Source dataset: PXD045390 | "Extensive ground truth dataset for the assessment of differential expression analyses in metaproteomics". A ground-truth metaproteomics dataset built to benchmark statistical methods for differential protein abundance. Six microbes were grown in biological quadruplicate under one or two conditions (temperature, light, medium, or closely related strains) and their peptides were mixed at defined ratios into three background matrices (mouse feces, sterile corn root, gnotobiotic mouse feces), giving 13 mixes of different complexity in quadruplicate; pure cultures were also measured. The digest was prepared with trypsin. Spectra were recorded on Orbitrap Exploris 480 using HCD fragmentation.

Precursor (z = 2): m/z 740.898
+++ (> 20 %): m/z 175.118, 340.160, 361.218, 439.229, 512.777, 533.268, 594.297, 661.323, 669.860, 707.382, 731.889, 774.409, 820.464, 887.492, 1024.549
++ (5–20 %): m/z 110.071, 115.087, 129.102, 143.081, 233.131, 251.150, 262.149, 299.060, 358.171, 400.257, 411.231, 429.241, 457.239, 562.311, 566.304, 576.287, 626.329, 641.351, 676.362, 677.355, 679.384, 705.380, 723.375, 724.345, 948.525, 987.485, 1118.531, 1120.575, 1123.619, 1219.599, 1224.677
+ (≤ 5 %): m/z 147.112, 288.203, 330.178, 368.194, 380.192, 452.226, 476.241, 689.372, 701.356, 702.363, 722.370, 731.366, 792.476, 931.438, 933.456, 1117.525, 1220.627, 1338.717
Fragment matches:
175.12,y_1
262.15,y_2
361.22,y_3
476.24,y_4
533.27,y_5
661.32,y_6
774.41,y_7
887.49,y_8
1024.55,y_9
512.78,y_9²⁺
1123.62,y_10
562.31,y_10²⁺
1224.68,y_11
641.35,y_12²⁺
1338.72,y_13
669.86,y_13²⁺
705.38,y_14²⁺
143.08,b_2
358.17,b_5
457.24,b_6
594.30,b_7
707.38,b_8
820.46,b_9
948.53,b_10
1120.58,b_12
340.16,b_5-H2O
439.23,b_6-H2O
576.29,b_7-H2O
689.37,b_8-H2O
115.09,a_2
330.18,a_5
429.24,a_6
566.30,a_7
679.38,a_8
792.48,a_9
731.89,precursor-H2O²⁺
251.15,HL internal
110.07,imm(H)
Shortlist:
  AAGGTVHLIQGDVSR (prob. 0.99)
Modifications: none | Formula: C62H105N21O21 | Calculated monoisotopic mass: 1479.7794 Da | Backbone bonds with an ion: 14 of 14 | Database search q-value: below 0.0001 | Measured neutral mass: 1479.781 Da | Order not shown by the fragments: none